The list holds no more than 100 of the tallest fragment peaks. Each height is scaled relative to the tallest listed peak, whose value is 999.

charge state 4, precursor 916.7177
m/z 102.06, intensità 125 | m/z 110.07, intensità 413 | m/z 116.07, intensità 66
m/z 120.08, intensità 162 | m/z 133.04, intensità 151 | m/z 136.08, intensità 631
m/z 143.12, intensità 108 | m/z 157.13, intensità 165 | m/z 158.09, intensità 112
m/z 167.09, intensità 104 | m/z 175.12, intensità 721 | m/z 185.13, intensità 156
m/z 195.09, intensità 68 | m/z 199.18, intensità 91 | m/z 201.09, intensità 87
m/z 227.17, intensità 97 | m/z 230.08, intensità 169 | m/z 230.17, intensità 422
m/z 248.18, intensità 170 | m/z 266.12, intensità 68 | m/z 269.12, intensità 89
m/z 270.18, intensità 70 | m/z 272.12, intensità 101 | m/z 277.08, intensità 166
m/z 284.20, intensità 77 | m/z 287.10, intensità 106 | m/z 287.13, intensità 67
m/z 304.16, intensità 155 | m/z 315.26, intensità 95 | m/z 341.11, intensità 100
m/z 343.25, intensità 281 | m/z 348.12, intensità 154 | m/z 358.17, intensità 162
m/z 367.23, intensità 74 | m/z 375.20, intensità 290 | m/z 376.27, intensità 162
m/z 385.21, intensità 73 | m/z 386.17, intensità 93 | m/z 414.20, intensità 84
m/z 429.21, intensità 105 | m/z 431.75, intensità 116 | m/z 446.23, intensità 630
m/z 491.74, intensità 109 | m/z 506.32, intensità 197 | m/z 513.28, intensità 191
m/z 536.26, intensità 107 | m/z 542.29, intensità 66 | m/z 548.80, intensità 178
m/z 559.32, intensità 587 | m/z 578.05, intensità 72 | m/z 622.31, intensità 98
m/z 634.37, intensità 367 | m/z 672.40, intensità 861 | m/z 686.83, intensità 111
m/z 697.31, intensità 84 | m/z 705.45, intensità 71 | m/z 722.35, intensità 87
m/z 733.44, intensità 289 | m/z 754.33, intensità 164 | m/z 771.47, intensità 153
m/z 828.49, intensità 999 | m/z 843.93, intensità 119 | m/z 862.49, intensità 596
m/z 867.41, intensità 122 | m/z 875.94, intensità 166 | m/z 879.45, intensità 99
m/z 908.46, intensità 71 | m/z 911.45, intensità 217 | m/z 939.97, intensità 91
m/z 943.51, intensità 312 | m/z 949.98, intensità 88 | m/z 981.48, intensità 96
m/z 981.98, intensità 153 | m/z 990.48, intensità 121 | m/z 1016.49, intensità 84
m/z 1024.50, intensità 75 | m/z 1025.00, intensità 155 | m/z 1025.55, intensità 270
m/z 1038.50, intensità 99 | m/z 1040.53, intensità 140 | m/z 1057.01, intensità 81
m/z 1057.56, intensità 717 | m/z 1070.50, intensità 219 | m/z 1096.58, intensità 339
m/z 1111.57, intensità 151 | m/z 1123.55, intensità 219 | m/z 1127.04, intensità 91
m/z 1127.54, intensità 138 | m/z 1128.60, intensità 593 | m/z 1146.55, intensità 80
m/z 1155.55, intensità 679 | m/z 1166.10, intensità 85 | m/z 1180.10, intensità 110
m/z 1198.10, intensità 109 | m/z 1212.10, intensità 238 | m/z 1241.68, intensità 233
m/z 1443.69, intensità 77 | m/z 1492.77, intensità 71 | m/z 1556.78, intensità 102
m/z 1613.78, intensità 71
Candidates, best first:
  [TMT6plex]-LYQVEYAM[Oxidation]EAIGHAGTC[Carbamidomethyl]LGILANDGVLLAAER [confident]
Modifications: a TMT 6/10/11-plex tag on the N-terminus, oxidation on M8 and carbamidomethylation on C17
Elemental formula: C158[13C]4H260N41[15N]O50S2
Precursor error: -6.1 ppm
Intensity explained: 80%
Bonds covered: 28 of 31
Source protein: Proteasome subunit alpha type-4 (Psma4, Q9R1P0)
Protein positions: 18-49
Fragment ions: 102.06 Imm-E, 110.07 Imm-H, 133.04 Imm-C(cam), 136.08 Imm-Y, 157.13 int AI-28, 158.09 y1-17, 167.09 int GH-28, 175.12 y1, 185.13 int AI, 195.09 int GH, 199.18 int IL-28, 201.09 int EA, 227.17 int IL, 230.08 int ND, 230.17 whole tag, 266.12 int GHA, 270.18 int GVL, 272.12 int DGV, 277.08 int M[Oxidation]E, 284.20 int LGI, 287.10 int NDG, 287.13 y2-17, 304.16 y2, 315.26 a1, 343.25 b1, 348.12 int AM[Oxidation]E, 358.17 y3-17, 375.20 y3, 385.21 int DGVL, 386.17 int NDGV, 414.20 int LAND, 429.21 y4-17, 446.23 y4, 506.32 b2, 542.29 y5-17, 559.32 y5, 634.37 b3, 672.40 y6, 705.45 a4, 733.44 b4, 771.47 y7, 828.49 y8, 862.49 b5, 875.94 b13^2+, 911.45 b14^2+, 939.97 b15^2+, 943.51 y9, 981.48 b16-18^2+, 981.98 b16-18^2+ iso1, 990.48 b16^2+, 1025.55 b6, 1040.53 y10-17, 1057.56 y10, 1070.50 b17^2+, 1096.58 b7, 1111.57 y11-17, 1127.04 b18^2+, 1127.54 b18^2+ iso1, 1128.60 y11, 1146.55 b19-18^2+, 1155.55 b19^2+, 1212.10 b20^2+, 1241.68 y12, 1443.69 b10, 1556.78 b11

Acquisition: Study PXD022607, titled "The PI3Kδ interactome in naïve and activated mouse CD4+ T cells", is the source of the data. Sampled organism(s): Mus musculus. For digestion, trypsin was used. For these measurements the instrument was Q Exactive Plus and fragmentation was done by HCD.